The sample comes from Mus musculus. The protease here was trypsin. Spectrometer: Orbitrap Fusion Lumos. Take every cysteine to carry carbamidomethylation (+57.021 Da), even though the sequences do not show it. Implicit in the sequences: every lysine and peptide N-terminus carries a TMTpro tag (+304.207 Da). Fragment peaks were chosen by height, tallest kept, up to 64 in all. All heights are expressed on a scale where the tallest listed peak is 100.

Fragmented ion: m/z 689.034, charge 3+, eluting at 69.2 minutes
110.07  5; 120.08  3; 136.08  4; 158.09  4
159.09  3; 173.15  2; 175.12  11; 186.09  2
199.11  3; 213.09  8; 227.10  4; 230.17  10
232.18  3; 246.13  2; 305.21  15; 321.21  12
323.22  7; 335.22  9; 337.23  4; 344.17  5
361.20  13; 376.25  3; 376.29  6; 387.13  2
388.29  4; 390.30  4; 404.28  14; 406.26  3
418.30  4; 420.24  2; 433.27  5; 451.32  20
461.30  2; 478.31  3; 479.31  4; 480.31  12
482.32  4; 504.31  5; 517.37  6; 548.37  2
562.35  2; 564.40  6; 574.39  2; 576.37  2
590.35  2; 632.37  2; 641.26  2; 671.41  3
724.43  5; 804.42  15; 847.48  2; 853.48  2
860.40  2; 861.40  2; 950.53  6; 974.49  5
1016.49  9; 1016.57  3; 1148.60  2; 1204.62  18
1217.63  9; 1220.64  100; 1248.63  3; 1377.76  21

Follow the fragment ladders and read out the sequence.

The precursor appears at m/z 689.034 with charge 3+; its neutral mass is 2064.080 Da.

y ladder (C-terminus first), start = water + proton (19.018):
y1 451.32: +432.30 = K(+304.21)
y2 564.40: +113.08 = L/I
y3 724.43: +160.03 = C(+57.02)
y4 853.48: +129.05 = E
y5 950.53: +97.05 = P
What is left from the last y ion to MH+: 1114.56 = residues left unassigned

Starting from a proton (1.007), the b series reads from the N-terminus:
b1 376.25: +375.24 = A with the terminal +304.21
b2 433.27: +57.02 = G
b3 504.31: +71.04 = A
b4 632.37: +128.06 = Q
b6 804.42: +172.05 = a gap, perhaps D + G
b8 1016.49: +212.07 = a gap, perhaps D + P

Between the cleavages of b 1016.49 and y 950.53, by the precursor mass: 99.07 = V

Putting the steps together: AGAQ{172.05}{212.07}VPECLK. This is not a full sequence. Read L as L or I.

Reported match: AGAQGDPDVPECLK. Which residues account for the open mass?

172.05: GD, 172.048 by calculation
212.07: PD, 212.080 by calculation
The whole peptide comes to 2064.081 Da, against 2064.080 measured.

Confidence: almost certain
Fragment annotation: 451.32 y1; 305.21 cleaved tag; 804.42 b6; 1016.49 b8; 950.53 y5; 564.40 y2; 724.43 y3; 433.27 b2; 504.31 b3; 376.25 b1; 853.48 y4; 632.37 b4